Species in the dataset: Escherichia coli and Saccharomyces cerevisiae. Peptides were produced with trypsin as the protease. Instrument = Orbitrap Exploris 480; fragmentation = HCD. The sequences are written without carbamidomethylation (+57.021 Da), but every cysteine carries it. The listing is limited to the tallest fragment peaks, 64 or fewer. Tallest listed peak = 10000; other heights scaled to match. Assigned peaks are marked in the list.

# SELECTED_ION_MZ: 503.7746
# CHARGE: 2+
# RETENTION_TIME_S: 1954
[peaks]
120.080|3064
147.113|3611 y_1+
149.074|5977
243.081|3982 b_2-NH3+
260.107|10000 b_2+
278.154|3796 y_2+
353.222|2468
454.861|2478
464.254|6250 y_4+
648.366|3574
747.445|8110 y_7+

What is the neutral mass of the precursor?
By the relation M = (m/z − 1.00728) × 2, M is 1005.535 Da.

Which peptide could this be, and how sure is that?
MQVALSVMK
Probability correct: 99%

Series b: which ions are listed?
b2.